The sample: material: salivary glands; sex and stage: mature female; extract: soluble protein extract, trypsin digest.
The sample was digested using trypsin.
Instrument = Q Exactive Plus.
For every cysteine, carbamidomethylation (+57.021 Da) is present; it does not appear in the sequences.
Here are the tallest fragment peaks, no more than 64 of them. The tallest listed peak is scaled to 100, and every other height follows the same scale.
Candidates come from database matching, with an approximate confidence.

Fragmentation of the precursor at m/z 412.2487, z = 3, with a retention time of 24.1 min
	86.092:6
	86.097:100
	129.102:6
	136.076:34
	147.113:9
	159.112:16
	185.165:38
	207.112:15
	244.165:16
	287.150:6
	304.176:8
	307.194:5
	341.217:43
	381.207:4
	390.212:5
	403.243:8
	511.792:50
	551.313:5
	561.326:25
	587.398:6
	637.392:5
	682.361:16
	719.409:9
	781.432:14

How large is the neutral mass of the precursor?
1233.724 Da, which is the difference m/z − 1.00728 multiplied by 3.

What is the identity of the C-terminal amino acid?
Lysine [K].

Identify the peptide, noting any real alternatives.
IVFRPPPSPPK
Probability: 0.99
Not ruled out: nothing close

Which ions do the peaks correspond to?
147.11 -> y1, 244.17 -> y2, 341.22 -> y3, 719.41 -> y7, 511.79 -> y9^2, 561.33 -> y10^2, 307.19 -> b5^2, 129.10 -> y1-H2O, 185.17 -> a2, 304.18 -> int FR, 403.24 -> int VFR, 86.10 -> imm L/I

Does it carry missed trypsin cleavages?
No.

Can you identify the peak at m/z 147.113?
m/z 147.113 is labelled y1, which refers to the last residue (K), charge 1+.

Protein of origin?
Cytochrome c1, heme protein, mitochondrial (NEZAVI_LOCUS8924, A0A9P0HCN0), residues 300 to 310.